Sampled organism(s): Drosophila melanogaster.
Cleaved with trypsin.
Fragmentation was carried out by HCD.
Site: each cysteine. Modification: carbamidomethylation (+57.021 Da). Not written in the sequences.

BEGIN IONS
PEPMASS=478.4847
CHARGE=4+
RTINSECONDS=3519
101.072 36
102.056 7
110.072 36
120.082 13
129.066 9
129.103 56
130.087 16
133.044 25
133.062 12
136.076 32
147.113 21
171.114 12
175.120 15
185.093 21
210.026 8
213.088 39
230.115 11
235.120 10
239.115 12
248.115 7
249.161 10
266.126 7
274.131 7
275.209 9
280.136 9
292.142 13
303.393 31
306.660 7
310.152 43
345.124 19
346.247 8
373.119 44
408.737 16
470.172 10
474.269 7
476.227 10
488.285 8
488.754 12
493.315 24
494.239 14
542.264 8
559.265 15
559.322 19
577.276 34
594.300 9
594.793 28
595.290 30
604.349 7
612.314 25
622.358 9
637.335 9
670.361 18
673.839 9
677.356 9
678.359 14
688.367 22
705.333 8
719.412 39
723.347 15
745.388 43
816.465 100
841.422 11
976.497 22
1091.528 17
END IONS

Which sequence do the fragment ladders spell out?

The precursor is at m/z 478.4847, its charge is 4+, and its neutral mass is 1909.910 Da.

y ladder as read from the C-terminus, with water plus a proton (19.018) as the base:
y1 147.113: +128.095 = K
y2 275.209: +128.096 = K
y3 346.247: +71.038 = A
y4 493.315: +147.068 = F
y5 622.358: +129.043 = E
y6 719.412: +97.054 = P
y7 816.465: +97.053 = P
y8 976.497: +160.032 = C(+57.02)
y9 1091.528: +115.031 = D
Subtracting the last y ion from MH+: 819.39 = an open gap

b series, read from the N-terminus, starting from a proton (1.007):
b 310.152: +309.145 = an open gap
b 494.239: +184.087 = a gap consistent with P + S
b 595.290: +101.051 = T
b 723.347: +128.057 = Q

From b 723.347, y 1091.528 and the neutral mass: 97.05 = P

What the steps support is [309.145 Da][184.087 Da]TQPDCPPEFAKK; they leave the rest open.

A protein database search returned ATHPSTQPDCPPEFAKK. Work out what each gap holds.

The gap of 309.145 is ATH, calculated 309.144.
The gap of 184.087 is PS, calculated 184.085.
Calculated mass 1909.899 Da; observed 1909.910 Da.

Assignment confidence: very high, 99%
Fragment annotation: {"imm(Q)": 101.072, "imm(E)": 102.056, "imm(H)": 110.072, "imm(F)": 120.082, "y1-H2O": 129.103, "y1-NH3": 130.087, "imm(C(cam))": 133.044, "y1": 147.113, "internal PS": 185.093, "internal PD": 213.088, "internal TQ": 230.115, "internal HP": 235.120, "internal TH": 239.115, "y2": 275.209, "b3-H2O": 292.142, "b3": 310.152, "y3": 346.247, "internal PDC": 373.119, "y7++": 408.737, "internal PDCP": 470.172, "b5-H2O": 476.227, "y8++": 488.754, "y4": 493.315, "b5": 494.239, "internal PPEFA": 542.264, "b6-H2O": 577.276, "y10++": 594.793, "b6": 595.290, "y5-H2O": 604.349, "y5": 622.358, "internal PPEFAK": 670.361, "b7-H2O": 705.333, "y6": 719.412, "b7": 723.347, "y7": 816.465, "y8": 976.497, "y9": 1091.528}